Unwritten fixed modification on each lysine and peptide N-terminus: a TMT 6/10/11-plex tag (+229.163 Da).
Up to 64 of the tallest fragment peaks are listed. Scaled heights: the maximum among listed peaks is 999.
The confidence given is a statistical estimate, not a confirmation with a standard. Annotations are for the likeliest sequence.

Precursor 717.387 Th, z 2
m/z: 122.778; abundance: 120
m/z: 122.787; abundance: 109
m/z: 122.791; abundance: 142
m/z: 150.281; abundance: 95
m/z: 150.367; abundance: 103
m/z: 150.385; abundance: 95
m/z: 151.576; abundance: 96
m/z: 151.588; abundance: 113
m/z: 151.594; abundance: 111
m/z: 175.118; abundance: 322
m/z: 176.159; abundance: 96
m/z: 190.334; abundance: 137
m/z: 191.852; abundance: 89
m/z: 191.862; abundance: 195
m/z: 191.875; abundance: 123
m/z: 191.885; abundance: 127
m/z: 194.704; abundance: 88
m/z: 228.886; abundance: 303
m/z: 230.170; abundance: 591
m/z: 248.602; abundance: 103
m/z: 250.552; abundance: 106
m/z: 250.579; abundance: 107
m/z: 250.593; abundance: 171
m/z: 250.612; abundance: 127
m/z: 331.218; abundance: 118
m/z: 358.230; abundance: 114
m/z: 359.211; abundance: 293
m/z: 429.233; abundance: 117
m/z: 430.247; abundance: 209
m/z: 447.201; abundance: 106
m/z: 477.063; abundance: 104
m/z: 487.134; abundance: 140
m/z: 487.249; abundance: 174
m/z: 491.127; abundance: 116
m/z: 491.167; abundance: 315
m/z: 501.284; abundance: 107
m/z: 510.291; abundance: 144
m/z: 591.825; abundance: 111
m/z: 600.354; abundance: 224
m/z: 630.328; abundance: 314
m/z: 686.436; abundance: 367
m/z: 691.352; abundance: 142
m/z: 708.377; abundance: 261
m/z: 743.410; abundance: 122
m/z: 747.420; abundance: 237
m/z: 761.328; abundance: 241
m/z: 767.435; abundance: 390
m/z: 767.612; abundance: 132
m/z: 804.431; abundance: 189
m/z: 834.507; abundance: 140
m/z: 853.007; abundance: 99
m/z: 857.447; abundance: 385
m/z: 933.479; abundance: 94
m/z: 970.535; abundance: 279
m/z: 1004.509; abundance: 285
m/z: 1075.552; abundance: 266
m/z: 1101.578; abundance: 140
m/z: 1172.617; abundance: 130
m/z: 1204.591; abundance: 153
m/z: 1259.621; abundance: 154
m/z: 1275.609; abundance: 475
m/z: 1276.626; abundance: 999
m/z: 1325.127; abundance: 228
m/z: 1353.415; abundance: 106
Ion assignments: 175.118 -> y1; 691.352 -> y7; 804.431 -> y8; 933.479 -> y9; 1004.509 -> y10; 1075.552 -> y11; 359.211 -> b1; 430.247 -> b2; 501.284 -> b3; 630.328 -> b4; 743.410 -> b5; 857.447 -> b7; 970.535 -> b8; 1101.578 -> b9; 1172.617 -> b10; 447.201 -> y4-NH3; 331.218 -> a1; 708.377 -> precursor-H2O²⁺; 230.170 -> tag ion
Candidate: EAAELGGLMASR
Estimated probability: 99%
Modifications: only the fixed ones; Chemical formula: C57[13C]4H105N16[15N]O20S; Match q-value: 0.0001; From protein: Alpha-glycerophosphate oxidase (glpO, A0A7Y7UJ51); Location: 183-194; Taxon: Lacticaseibacillus rhamnosus; Observed mass: 1432.759 Da; Order not fixed by the main ion series: none

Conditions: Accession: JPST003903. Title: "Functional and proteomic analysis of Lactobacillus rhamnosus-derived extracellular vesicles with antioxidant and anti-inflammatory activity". Sample species: Lacticaseibacillus rhamnosus. Recorded for this sample: strain: BS-Pro-8 (KCTC 15876BP); material: bacterial vesicles (extracellular vesicles and cell-derived vesicles, pooled); method: TMT 6-plex, nano-LC C18, Orbitrap Exploris 480; tmt channels: extracellular vesicles and cell-derived vesicles. Cleaved with trypsin. Precursors were fragmented using HCD.